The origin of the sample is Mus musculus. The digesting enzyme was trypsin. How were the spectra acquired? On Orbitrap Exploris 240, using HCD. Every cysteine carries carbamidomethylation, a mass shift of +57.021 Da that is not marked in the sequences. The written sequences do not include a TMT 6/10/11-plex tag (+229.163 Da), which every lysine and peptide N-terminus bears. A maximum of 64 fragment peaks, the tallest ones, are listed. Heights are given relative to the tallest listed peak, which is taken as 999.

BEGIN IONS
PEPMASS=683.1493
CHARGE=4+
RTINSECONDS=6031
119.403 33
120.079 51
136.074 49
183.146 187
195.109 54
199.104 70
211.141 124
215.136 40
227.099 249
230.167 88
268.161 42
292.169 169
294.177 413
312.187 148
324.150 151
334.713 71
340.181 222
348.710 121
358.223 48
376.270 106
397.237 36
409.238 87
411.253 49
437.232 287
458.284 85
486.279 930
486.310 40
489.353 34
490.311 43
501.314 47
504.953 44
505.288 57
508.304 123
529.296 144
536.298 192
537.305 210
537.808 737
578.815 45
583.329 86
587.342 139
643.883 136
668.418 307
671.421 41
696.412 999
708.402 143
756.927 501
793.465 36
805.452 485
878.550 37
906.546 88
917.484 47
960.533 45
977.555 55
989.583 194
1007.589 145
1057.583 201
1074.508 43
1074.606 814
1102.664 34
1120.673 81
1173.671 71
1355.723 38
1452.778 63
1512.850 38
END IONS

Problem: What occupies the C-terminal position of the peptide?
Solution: K = lysine.

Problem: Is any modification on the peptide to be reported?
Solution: None.

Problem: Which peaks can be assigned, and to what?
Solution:
mz,ion
696.412,b5
486.279,b3
1074.606,y8
537.808,y8 2+
756.927,y12 2+
805.452,y13 2+
294.177,y6 3+
668.418,a5
437.232,LPPE internal
227.099,PE internal
340.181,PEL internal
537.305,y13 3+
1057.583,y8-NH3
989.583,b8-H2O
536.298,PPELV internal
183.146,PL-CO internal
324.150,PPE internal
312.187,PLT internal
1007.589,b8
529.296,y8-NH3 2+
708.402,y11 2+
587.342,y9 2+
643.883,y10 2+
211.141,PL internal
376.270,y1
906.546,b7
230.167,tag ion
409.238,TLPP internal
583.329,b4
458.284,a3
1120.673,b9
1173.671,y9
199.104,PE-CO internal
505.288,y12 3+ iso1
977.555,y7
195.109,PP internal
120.079,imm(F)
358.223,b2
960.533,y7-NH3
504.953,y12 3+
490.311,y3
215.136,LT internal
1512.850,y12
878.550,a7
793.465,b6
397.237,y5 2+
1102.664,b9-H2O

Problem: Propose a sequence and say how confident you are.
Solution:
#1 AGQPLPLTLPPELVPPSFRGGK [99%]

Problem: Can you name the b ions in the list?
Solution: b2, b3, b4, b5, b6, b7, b8 and b9.

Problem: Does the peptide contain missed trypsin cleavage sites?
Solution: Yes, 1: after R19.